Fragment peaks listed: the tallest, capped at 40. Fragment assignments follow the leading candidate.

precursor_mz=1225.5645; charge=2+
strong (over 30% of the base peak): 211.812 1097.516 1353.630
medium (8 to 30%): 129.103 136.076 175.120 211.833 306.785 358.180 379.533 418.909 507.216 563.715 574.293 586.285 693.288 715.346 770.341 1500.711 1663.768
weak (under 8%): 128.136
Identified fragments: y4+ 586.285 | y5+ +E 715.346 | y13+ 1500.711 | y14+ +Y 1663.768 | b9+ 1097.516 | b12+ +GAQ 1353.630 | y1-H2O+ 129.103 | b7-NH3+ 770.341 | imm. Y 136.076
Sequences that fit: {"ENTPTMLYFGAQPGVEEFYEK": 0.90}
Modifications: none | Precursor error: -0.1 ppm | Explained intensity: 61% | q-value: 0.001 | Protein: Acyl-CoA N-acyltransferase (CD630_10060, Q18AK7) | Location: 91-111 | Organism: Clostridioides difficile | Precursor neutral mass: 2449.114 Da

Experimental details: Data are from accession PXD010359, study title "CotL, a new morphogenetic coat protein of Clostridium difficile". The sample was obtained from Clostridioides difficile 630. Sample details: strain: 630; material: spores; extract: total spore proteins, urea 8 M. Proteins were cut into peptides with trypsin. Peptides were fragmented with HCD and the spectra were recorded on Q Exactive HF.